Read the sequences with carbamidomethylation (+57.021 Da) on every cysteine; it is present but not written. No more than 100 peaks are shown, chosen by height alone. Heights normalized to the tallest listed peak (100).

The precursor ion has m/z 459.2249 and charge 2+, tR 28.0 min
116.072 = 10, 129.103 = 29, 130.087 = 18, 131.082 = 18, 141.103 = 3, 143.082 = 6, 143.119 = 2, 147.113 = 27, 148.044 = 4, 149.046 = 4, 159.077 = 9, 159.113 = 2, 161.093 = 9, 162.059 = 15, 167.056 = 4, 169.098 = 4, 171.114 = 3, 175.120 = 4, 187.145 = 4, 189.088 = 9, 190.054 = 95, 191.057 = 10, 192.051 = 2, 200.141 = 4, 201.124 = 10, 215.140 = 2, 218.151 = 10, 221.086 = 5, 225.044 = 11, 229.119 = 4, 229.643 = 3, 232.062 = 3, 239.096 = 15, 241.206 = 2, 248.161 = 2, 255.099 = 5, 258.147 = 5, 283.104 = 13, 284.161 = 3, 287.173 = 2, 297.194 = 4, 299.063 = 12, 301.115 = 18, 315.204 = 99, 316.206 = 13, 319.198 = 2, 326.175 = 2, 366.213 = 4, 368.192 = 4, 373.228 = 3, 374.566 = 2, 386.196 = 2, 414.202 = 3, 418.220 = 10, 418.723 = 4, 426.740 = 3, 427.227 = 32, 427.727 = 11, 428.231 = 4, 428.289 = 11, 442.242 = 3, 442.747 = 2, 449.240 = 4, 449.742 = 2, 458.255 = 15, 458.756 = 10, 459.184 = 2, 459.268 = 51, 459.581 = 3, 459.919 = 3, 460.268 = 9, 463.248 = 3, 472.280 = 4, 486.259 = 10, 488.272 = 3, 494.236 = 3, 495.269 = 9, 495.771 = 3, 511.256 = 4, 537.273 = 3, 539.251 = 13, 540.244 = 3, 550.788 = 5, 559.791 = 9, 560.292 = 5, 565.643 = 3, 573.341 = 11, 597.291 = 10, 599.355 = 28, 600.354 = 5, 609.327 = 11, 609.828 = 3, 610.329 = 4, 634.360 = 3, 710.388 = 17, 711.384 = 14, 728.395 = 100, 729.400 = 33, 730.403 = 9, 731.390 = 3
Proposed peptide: (ac)-M(ox)EGNLPAK (prob. 99%)
Protein match: G protein-activated inward rectifier potassium channel 1 (KCNJ3, P48549)
Location: 484-491
Order not shown by the fragments: G3-N4
What each peak is: 147.11 = y1, 218.15 = y2, 315.20 = y3, 428.29 = y4, 599.36 = y6, 728.40 = y7, 190.05 = b1, 129.10 = y1-H2O, 130.09 = y1-NH3, 200.14 = y2-H2O, 201.12 = y2-NH3, 297.19 = y3-H2O, 710.39 = y7-H2O, 255.10 = b2-CH4SO, 539.25 = b5-CH4SO, 162.06 = a1, 427.23 = parent-CH4SO++, 141.10 = int. PA-CO, 169.10 = int. PA, 283.10 = int. EGN-H2O, 301.12 = int. EGN, 414.20 = int. EGNL, 191.06 = b1 isotope, 316.21 = y3 isotope, 427.73 = parent-CH4SO++ isotope, 428.23 = parent-CH4SO++ 2nd isotope, 600.35 = y6 isotope, 729.40 = y7 isotope, 730.40 = y7 2nd isotope

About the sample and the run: Taxon: Homo sapiens. The proteins had been digested by trypsin. Ions fragmented via HCD.